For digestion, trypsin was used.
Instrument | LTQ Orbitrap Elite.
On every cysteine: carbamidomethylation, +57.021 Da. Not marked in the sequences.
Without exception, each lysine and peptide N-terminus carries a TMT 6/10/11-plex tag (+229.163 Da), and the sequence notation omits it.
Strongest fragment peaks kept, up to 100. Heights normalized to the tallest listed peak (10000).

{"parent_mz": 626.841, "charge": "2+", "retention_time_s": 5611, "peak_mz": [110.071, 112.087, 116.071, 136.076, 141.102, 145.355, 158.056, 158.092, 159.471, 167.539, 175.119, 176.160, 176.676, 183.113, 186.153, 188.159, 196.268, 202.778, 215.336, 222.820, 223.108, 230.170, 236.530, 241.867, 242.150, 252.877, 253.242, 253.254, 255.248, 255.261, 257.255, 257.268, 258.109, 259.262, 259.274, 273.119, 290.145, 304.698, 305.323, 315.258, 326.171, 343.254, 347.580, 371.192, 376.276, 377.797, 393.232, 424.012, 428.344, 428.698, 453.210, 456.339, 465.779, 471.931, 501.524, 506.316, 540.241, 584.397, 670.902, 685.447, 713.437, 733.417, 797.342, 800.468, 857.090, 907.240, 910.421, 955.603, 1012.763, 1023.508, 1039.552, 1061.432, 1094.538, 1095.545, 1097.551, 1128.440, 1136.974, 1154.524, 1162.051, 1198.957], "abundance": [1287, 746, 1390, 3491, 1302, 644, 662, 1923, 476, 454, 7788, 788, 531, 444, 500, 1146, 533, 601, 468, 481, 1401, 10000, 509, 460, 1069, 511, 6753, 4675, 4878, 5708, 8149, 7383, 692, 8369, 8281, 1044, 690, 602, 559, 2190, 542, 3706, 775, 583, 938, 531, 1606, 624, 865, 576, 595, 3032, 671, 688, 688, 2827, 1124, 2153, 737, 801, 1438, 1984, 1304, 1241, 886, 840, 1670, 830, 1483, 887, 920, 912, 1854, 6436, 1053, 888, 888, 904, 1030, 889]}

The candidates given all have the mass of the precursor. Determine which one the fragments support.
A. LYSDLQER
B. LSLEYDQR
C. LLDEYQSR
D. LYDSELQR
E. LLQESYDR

E: LLQESYDR.

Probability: 99%
Annotation: 175.119 (y(1)), 290.145 (y(2)), 453.210 (y(3)), 540.241 (y(4)), 797.342 (y(6)), 910.421 (y(7)), 343.254 (b(1)), 456.339 (b(2)), 584.397 (b(3)), 713.437 (b(4)), 800.468 (b(5)), 158.092 (y(1)-NH3), 273.119 (y(2)-NH3), 315.258 (a(1)), 428.344 (a(2)), 685.447 (a(4)), 371.192 (int. LQE), 112.087 (immonium R-NH3), 136.076 (immonium Y), 230.170 (whole tag)